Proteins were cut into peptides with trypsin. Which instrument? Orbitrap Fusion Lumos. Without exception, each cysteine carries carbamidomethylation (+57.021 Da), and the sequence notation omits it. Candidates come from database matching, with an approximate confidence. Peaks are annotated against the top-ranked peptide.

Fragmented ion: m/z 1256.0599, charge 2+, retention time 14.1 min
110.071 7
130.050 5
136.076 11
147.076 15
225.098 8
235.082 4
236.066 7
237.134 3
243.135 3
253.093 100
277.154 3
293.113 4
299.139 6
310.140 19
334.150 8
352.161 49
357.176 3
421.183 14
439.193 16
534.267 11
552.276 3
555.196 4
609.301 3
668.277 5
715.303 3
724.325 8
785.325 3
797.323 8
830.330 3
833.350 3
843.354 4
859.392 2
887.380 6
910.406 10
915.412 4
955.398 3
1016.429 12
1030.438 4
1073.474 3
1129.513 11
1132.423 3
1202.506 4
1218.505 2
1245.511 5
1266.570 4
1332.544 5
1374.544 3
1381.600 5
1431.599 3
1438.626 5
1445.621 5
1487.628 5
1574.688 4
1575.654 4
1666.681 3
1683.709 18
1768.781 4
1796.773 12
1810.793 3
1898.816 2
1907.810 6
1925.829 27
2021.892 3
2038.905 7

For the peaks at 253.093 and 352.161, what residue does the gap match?
The step is 99.068; valine (V) has residue mass 99.068 and matches it.

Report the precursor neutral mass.
2510.105 Da. Working: subtract the proton mass 1.00728 from the m/z, then multiply by 2.

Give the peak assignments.
y1 147.076
y2 310.140
b2 253.093
b3 352.161
b4 439.193
b5 552.276
b6 609.301
b7 724.325
b8 887.380
b9 1016.429
b10 1129.513
b11 1266.570
b12 1381.600
b13 1438.626
b14^2 785.325
b15 1683.709
b16 1796.773
b17 1925.829
b18 2038.905
y1-NH3 130.050
y2-NH3 293.113
b2-H2O 235.082
b3-H2O 334.150
b4-H2O 421.183
b5-H2O 534.267
b15-NH3 1666.681
b15-H2O^2 833.350
b17-H2O 1907.810
b18-NH3 2021.892
a2 225.098
a8 859.392
a16 1768.781
int HV 237.134
int EI 243.135
int LY 277.154
int NLE 357.176
imm H 110.071
imm Y 136.076

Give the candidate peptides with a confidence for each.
{"DHVSLGDYEIHDGMNLELYYQ": "99%"}

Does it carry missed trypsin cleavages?
No missed sites.

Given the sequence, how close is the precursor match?
With a calculated m/z of 1256.0603, the error comes to -0.3 ppm.